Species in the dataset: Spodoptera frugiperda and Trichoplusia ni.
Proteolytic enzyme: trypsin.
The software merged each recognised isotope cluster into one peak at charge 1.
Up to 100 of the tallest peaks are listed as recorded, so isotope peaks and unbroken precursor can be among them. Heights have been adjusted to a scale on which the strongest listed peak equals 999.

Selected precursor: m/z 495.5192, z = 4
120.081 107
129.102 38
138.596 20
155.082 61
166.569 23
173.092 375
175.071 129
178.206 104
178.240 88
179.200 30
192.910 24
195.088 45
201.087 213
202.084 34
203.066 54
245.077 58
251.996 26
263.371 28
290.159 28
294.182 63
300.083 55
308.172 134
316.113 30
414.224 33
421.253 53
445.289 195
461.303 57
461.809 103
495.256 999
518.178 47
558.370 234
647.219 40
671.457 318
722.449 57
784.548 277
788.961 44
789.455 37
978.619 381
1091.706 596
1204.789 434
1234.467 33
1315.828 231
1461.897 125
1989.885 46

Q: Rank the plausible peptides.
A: AEDSDEQLLGHLLIAARK (prob. 99%)

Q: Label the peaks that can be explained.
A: 445.289 y(4), 558.370 y(5), 671.457 y(6), 784.548 y(7), 461.303 y(8)^2+, 978.619 y(9), 1091.706 y(10), 1204.789 y(11), 1461.897 y(13), 788.961 y(14)^2+, 201.087 b(2), 316.113 b(3), 518.178 b(5), 647.219 b(6), 129.102 y(1)-H2O, 1315.828 y(12)-NH3, 722.449 y(13)-H2O^2+, 173.092 a(2), 175.071 internal DS-CO, 195.088 internal GH, 203.066 internal DS, 245.077 internal ED, 308.172 internal LGH, 421.253 internal LLGH

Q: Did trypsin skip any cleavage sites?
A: No cut occurred after R17, so the count is 1.

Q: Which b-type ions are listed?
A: b2, b3, b5 and b6.